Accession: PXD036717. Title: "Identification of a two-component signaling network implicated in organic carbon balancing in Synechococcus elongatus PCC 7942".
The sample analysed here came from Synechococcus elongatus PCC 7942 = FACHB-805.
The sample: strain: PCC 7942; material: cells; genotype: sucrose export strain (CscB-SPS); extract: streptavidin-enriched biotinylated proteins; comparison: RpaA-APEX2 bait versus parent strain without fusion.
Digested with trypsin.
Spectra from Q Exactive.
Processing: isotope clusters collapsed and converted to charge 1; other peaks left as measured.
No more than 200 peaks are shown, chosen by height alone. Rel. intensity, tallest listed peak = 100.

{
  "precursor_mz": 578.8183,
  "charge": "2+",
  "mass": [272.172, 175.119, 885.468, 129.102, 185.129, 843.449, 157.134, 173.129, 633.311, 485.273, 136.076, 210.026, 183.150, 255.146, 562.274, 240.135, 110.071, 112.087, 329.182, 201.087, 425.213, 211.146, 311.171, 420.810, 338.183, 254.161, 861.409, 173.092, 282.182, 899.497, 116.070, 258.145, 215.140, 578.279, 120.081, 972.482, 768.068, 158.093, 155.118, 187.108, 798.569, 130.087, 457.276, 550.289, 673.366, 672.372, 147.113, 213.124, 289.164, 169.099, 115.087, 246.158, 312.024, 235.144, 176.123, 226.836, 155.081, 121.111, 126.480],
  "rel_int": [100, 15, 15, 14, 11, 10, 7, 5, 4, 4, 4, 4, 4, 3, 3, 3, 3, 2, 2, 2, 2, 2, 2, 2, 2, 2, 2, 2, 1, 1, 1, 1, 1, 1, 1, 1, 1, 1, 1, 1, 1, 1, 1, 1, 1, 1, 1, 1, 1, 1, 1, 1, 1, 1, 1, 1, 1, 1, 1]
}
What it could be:
1) KEAGVTALDPR, probability 99%
Mods: none | Elemental formula: C49H85N15O17 | Calculated mass: 1155.6248 Da | Precursor mass error: -2.4 ppm | Intensity explained: 68% | Bonds covered: 5 of 10 | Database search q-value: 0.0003 | Observed mass: 1155.622 Da | Order taken from the database: K1-E2, G4-V5, T6-D9
What each peak is:
175.119,y1
272.172,y2
672.372,y6
899.497,y9
258.145,b2
329.182,b3
485.273,b5
885.468,b9
158.093,y1-NH3
254.161,y2-H2O
255.146,y2-NH3
240.135,b2-H2O
311.171,b3-H2O
457.276,a5
155.081,internal-TA-H2O
157.134,internal-AL-CO
173.092,internal-TA
185.129,internal-AL
201.087,internal-EA
112.087,immonium R-NH3
176.123,y1 13C